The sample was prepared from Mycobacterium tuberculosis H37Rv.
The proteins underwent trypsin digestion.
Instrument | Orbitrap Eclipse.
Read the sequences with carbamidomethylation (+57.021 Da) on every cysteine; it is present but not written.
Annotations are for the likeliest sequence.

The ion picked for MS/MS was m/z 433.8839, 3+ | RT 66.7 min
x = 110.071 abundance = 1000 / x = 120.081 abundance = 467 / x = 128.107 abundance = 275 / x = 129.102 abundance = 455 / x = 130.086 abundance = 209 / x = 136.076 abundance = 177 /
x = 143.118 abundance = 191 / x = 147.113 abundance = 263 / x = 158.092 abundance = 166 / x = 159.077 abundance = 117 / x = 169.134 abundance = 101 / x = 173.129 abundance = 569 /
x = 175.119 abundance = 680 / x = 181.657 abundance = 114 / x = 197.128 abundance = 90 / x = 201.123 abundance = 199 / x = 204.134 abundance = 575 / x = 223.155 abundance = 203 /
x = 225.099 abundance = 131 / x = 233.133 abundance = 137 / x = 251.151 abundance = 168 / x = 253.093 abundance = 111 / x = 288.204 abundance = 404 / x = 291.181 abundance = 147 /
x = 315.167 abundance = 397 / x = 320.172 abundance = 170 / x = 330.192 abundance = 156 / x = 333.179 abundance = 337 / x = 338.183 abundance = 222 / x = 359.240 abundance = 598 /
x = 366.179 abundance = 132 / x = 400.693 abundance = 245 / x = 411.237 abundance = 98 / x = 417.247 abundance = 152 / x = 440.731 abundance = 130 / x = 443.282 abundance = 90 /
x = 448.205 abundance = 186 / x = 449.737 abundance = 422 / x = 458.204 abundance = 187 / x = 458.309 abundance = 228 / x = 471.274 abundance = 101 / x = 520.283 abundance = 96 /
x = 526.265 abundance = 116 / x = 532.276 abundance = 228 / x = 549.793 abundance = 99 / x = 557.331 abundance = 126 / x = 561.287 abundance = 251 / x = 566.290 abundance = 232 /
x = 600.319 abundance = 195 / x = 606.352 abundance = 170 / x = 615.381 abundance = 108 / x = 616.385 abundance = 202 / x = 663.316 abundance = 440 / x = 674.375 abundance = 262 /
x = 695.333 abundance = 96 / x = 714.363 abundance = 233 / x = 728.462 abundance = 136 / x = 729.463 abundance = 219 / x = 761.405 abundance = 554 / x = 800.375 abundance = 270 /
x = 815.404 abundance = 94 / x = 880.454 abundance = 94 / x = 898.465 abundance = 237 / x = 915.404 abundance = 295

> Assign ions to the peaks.
110.071	Imm-H
158.092	y1-NH3
159.077	b2
175.119	y1
288.204	y2
366.179	internal-IDH
400.693	y6++
417.247	y3
458.204	y7++
532.276	y4
663.316	y5
800.375	y6
915.404	y7

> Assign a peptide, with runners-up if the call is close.
TGIIDHMDEIR
Reliability: confident, 99%

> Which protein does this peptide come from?
Putative glutamate--cysteine ligase 2 (Rv0433, P9WPK9), residues 217 to 227.

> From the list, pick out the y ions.
y1, y2, y3, y4, y5, y6 and y7.

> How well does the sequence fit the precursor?
Error in ppm: +0.8 (calculated m/z 433.8836).